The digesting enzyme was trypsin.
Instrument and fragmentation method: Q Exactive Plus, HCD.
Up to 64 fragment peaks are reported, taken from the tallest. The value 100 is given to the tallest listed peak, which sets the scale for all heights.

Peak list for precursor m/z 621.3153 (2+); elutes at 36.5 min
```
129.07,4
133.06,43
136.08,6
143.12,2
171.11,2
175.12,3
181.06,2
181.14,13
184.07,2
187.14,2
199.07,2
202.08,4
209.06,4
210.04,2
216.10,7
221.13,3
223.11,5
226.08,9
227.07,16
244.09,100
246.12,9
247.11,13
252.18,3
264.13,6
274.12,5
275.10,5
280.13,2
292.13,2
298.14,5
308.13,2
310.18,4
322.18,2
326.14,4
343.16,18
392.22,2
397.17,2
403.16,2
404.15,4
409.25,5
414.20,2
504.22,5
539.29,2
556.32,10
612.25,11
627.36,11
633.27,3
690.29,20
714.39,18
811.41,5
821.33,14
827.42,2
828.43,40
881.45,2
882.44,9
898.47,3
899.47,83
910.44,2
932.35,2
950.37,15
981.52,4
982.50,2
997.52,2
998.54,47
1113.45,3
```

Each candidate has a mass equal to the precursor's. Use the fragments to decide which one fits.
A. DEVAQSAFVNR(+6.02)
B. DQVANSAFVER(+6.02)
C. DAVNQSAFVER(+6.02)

Choose B, DQVANSAFVER(+6.02).

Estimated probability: 99%
Peak identities: 143.12 -> int(VA-CO); 171.11 -> int(VA); 181.14 -> y1; 184.07 -> int(NS-H2O); 202.08 -> int(NS); 216.10 -> a2; 226.08 -> b2-H2O; 227.07 -> b2-NH3; 244.09 -> b2; 310.18 -> y2; 326.14 -> b3-NH3; 343.16 -> b3; 392.22 -> y3-NH3; 397.17 -> b4-NH3; 409.25 -> y3; 414.20 -> b4; 539.29 -> y4-NH3; 556.32 -> y4; 627.36 -> y5; 714.39 -> y6; 811.41 -> y7-NH3; 828.43 -> y7; 881.45 -> y8-H2O; 882.44 -> y8-NH3; 899.47 -> y8; 981.52 -> y9-NH3; 998.54 -> y9